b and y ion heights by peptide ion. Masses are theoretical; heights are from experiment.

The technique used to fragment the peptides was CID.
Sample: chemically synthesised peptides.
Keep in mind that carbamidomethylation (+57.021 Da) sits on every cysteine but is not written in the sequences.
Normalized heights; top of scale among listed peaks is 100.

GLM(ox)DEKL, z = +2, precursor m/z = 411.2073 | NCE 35
(132.10,9)[y(1)] (171.11,24)[b(2)] (260.20,7)[y(2)] (318.15,19)[b(3)] (326.15,67)[y(5)++] (345.66,9)[b(6)++] (382.70,9)[y(6)++] (389.24,18)[y(3)] (433.18,10)[b(4)] (504.27,50)[y(4)]
(562.22,17)[b(5)] (651.30,100)[y(5)] (690.31,21)[b(6)]

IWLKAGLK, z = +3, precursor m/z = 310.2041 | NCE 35
(147.11,3)[y(1)] (159.11,1)[y(3)++] (194.63,3)[y(4)++] (258.68,1)[y(5)++] (260.20,2)[y(2)] (271.18,1)[b(4)++] (300.17,15)[b(2)] (315.22,7)[y(6)++] (317.22,2)[y(3)] (388.26,12)[y(4)]
(391.75,1)[b(7)++] (408.26,100)[y(7)++] (413.25,1)[b(3)] (516.35,3)[y(5)]

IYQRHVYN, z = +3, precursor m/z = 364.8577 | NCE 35
(133.06,8)[y(1)] (277.15,5)[b(2)] (296.12,4)[y(2)] (344.68,3)[y(5)++] (349.69,10)[b(5)++] (399.22,26)[b(6)++] (408.71,17)[y(6)++] (480.76,62)[b(7)++] (490.24,100)[y(7)++]

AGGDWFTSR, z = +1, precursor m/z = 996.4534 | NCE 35
(487.19,1)[b(5)] (510.27,1)[y(4)] (634.26,3)[b(6)] (696.35,100)[y(5)] (735.31,1)[b(7)] (868.39,1)[y(7)]

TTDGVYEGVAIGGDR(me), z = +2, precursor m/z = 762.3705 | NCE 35
(304.16,1)[y(2)] (318.13,2)[b(3)] (361.18,9)[y(3)] (375.15,2)[b(4)] (418.20,60)[y(4)] (474.22,15)[b(5)] (525.76,1)[y(10)++] (531.29,33)[y(5)] (602.33,68)[y(6)] (603.81,11)[y(12)++]
(637.28,8)[b(6)] (661.32,9)[y(13)++] (701.39,11)[y(7)] (711.85,2)[y(14)++] (758.42,5)[y(8)] (823.35,4)[b(8)] (887.46,38)[y(9)] (922.42,27)[b(9)] (993.45,15)[b(10)] (1050.52,100)[y(10)]
(1106.54,38)[b(11)] (1149.59,3)[y(11)] (1163.56,7)[b(12)] (1206.61,6)[y(12)] (1220.58,1)[b(13)] (1321.64,5)[y(13)] (1335.61,2)[b(14)]

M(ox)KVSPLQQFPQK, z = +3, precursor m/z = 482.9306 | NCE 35
(147.11,3)[y(1)] (275.17,2)[y(2)] (276.14,3)[b(2)] (280.15,17)[b(5)++] (324.18,11)[y(5)++] (336.69,57)[b(6)++] (372.22,32)[y(3)] (375.21,4)[b(3)] (388.21,23)[y(6)++] (400.72,100)[b(7)++]
(444.75,2)[y(7)++] (462.24,11)[b(4)] (464.75,44)[b(8)++] (493.28,5)[y(8)++] (519.29,38)[y(4)] (536.79,4)[y(9)++] (538.28,34)[b(9)++] (559.29,4)[b(5)] (586.81,6)[b(10)++] (647.35,75)[y(5)]
(650.37,2)[y(11)++] (650.84,38)[b(11)++] (672.37,31)[b(6)] (775.41,53)[y(6)] (800.43,8)[b(7)]

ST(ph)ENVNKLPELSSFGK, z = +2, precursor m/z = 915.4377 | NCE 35
(351.20,3)[y(3)] (398.10,1)[b(3)] (432.73,2)[y(8)++] (438.23,7)[y(4)] (489.27,2)[y(9)++] (512.14,1)[b(4)] (525.27,17)[y(5)] (532.24,2)[b(9)++] (596.77,2)[b(10)++] (610.34,3)[y(11)++]
(611.21,4)[b(5)] (638.35,17)[y(6)] (653.31,5)[b(11)++] (659.87,2)[y(12)++] (696.82,2)[b(12)++] (716.89,38)[y(13)++] (725.25,5)[b(6)] (740.34,4)[b(13)++] (767.39,6)[y(7)] (781.41,27)[y(14)++]
(842.38,12)[b(15)++] (853.35,20)[b(7)] (864.45,100)[y(8)] (871.92,18)[y(15)++] (966.43,10)[b(8)] (977.53,27)[y(9)] (1063.48,4)[b(9)] (1105.63,7)[y(10)] (1192.52,8)[b(10)] (1219.67,9)[y(11)]
(1305.61,3)[b(11)] (1318.74,4)[y(12)] (1392.64,2)[b(12)] (1626.74,2)[b(14)]

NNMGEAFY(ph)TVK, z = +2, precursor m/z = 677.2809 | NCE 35
(229.09,14)[b(2)] (246.18,2)[y(2)] (347.23,8)[y(3)] (360.13,19)[b(3)] (369.17,1)[y(5)++] (417.16,5)[b(4)] (469.21,2)[y(7)++] (497.72,2)[y(8)++] (546.20,24)[b(5)] (563.24,22)[y(9)++]
(590.26,24)[y(4)] (617.23,8)[b(6)] (620.26,24)[y(10)++] (737.33,30)[y(5)] (764.30,5)[b(7)] (808.36,62)[y(6)] (937.41,12)[y(7)] (994.43,100)[y(8)] (1007.33,5)[b(8)] (1108.38,3)[b(9)]
(1125.47,37)[y(9)] (1207.45,8)[b(10)]

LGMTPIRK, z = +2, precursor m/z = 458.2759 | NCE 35
(147.11,3)[y(1)] (171.11,4)[b(2)] (257.18,11)[y(4)++] (302.15,7)[b(3)] (303.21,5)[y(2)] (307.70,7)[y(5)++] (373.22,32)[y(6)++] (385.22,24)[b(7)++] (401.73,60)[y(7)++] (403.20,18)[b(4)]
(416.30,3)[y(3)] (513.35,100)[y(4)] (613.34,1)[b(6)] (614.40,46)[y(5)] (745.44,12)[y(6)] (769.44,9)[b(7)] (802.46,12)[y(7)]

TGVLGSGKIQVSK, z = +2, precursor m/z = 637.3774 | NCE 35
(234.14,14)[y(2)] (258.14,24)[b(3)] (333.21,8)[y(3)] (371.23,9)[b(4)] (423.76,4)[y(8)++] (428.25,6)[b(5)] (452.27,11)[y(9)++] (461.27,13)[y(4)] (471.27,4)[b(10)++] (508.81,92)[y(10)++]
(520.81,1)[b(11)++] (558.34,29)[y(11)++] (564.32,13)[b(12)++] (572.30,10)[b(7)] (574.36,15)[y(5)] (586.85,9)[y(12)++] (700.40,6)[b(8)] (702.45,6)[y(6)] (759.47,30)[y(7)] (813.48,15)[b(9)]
(846.50,39)[y(8)] (903.53,100)[y(9)] (941.54,10)[b(10)] (1016.61,34)[y(10)] (1040.61,29)[b(11)] (1127.64,18)[b(12)]

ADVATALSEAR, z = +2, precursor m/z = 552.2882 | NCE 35
(175.12,3)[y(1)] (187.07,2)[b(2)] (246.16,19)[y(2)] (286.14,22)[b(3)] (357.18,24)[b(4)] (375.20,53)[y(3)] (458.22,29)[b(5)] (459.26,24)[y(9)++] (462.23,100)[y(4)] (529.26,47)[b(6)]
(575.31,80)[y(5)] (642.35,63)[b(7)] (646.35,58)[y(6)] (729.38,37)[b(8)] (747.40,71)[y(7)] (818.44,44)[y(8)] (858.42,12)[b(9)] (917.51,7)[y(9)] (929.46,8)[b(10)]

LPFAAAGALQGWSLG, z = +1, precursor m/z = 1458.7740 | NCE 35
(500.29,1)[b(5)] (571.32,4)[b(6)] (628.35,6)[b(7)] (647.31,3)[y(6)] (699.38,24)[b(8)] (760.40,3)[y(7)] (812.47,20)[b(9)] (888.46,8)[y(9)] (940.53,42)[b(10)] (959.49,7)[y(10)]
(997.55,21)[b(11)] (1030.53,5)[y(11)] (1101.57,4)[y(12)] (1183.63,100)[b(12)] (1248.64,4)[y(13)] (1270.66,38)[b(13)] (1345.69,4)[y(14)] (1383.74,86)[b(14)]

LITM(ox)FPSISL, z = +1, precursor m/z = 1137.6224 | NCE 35
(475.26,1)[b(4)] (516.30,19)[y(5)] (622.33,18)[b(5)] (663.37,14)[y(6)] (719.38,3)[b(6)] (806.41,9)[b(7)] (810.41,7)[y(7)] (911.45,20)[y(8)] (919.50,100)[b(8)] (1006.53,30)[b(9)]